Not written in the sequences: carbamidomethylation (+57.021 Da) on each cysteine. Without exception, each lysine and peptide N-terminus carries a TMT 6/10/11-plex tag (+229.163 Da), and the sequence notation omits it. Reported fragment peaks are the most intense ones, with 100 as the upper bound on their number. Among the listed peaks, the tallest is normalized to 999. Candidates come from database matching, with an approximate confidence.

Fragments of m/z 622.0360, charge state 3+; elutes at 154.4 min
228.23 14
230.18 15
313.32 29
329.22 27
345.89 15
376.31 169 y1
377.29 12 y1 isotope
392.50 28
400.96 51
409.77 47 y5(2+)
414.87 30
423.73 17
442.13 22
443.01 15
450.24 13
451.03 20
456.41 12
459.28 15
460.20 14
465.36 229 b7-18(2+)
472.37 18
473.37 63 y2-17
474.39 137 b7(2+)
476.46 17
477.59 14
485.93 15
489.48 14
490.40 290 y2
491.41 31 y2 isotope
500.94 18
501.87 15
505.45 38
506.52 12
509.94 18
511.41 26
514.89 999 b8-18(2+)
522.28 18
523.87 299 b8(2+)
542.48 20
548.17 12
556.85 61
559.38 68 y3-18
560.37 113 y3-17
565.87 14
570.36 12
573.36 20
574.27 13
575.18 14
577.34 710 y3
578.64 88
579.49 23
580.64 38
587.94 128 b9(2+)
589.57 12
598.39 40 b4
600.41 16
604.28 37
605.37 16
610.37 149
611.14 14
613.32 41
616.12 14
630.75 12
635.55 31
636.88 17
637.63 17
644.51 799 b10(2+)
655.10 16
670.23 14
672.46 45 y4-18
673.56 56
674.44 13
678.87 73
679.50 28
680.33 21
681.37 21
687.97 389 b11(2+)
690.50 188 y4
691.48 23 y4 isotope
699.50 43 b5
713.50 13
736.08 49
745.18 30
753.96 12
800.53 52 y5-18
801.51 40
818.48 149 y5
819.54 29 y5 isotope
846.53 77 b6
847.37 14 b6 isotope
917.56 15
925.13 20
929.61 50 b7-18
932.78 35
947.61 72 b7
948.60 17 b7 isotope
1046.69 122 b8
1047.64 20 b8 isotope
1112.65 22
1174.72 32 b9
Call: ASPLTFTVQLSNK
Confidence: 99%
Elemental formula: C79[13C]8H144N18[15N]2O24 | Calculated mass: 1863.0871 Da | Matched intensity: 76% | Protein match: DNA polymerase alpha catalytic subunit (POLA1, P09884) | Residues: 1317-1329 | Organism: Homo sapiens | Residues the ladder does not order: A1-L4

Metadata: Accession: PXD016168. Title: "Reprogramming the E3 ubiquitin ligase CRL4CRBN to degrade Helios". Organism: Homo sapiens. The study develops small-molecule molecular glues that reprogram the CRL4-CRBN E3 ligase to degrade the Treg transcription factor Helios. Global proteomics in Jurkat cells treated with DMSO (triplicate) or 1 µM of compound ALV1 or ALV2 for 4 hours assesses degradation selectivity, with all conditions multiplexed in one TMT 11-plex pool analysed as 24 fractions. The digestion used trypsin. The instrument in this experiment was Orbitrap Fusion Lumos; ions were fragmented by CID. Expect fragment mass errors of up to 0.5 m/z.